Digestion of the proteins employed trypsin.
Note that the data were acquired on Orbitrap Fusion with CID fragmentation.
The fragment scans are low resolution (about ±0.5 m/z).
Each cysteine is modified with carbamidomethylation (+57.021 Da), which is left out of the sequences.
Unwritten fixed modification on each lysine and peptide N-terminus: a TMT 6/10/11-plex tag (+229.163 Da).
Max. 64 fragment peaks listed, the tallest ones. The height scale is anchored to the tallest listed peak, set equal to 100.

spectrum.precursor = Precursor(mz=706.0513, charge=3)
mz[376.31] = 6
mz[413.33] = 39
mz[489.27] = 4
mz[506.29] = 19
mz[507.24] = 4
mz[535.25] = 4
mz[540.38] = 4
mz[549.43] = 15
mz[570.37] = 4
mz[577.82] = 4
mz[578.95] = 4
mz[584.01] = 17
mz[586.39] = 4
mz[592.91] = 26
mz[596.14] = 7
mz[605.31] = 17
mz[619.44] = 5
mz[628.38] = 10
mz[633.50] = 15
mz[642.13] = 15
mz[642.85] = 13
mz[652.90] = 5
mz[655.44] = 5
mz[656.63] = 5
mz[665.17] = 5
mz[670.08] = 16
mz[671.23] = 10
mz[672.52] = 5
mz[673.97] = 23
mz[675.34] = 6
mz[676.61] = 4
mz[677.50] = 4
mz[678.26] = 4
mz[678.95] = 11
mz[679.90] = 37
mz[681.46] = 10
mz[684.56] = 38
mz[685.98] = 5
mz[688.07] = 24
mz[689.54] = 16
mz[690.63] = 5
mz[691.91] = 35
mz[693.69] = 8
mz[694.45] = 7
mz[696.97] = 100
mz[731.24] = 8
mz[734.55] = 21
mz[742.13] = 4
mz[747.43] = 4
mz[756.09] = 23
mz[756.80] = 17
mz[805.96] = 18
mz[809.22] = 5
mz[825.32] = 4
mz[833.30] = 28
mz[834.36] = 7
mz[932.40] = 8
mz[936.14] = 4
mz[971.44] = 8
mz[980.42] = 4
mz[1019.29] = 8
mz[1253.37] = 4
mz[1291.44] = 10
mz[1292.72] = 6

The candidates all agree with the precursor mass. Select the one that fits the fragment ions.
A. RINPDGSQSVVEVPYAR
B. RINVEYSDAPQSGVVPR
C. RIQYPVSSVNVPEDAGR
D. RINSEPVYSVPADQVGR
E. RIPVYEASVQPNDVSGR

A. Number of matched b and y ions: 18 for A, 4 for B, 2 for C, 5 for D and 3 for E.

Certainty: 99%
Ion assignments:
mz,ion
413.33,b5^2+
489.27,y4-NH3
506.29,y4
507.24,y4 isotope
549.43,b8^2+
584.01,b9-H2O^2+
592.91,b9^2+
605.31,y5
633.50,b10-H2O^2+
642.85,b10^2+
691.91,b11^2+
734.55,y6
756.80,b12^2+
805.96,b13^2+
825.32,b5
833.30,y7
834.36,y7 isotope
932.40,y8
936.14,b15^2+
971.44,b16^2+
1019.29,y9
1291.44,y12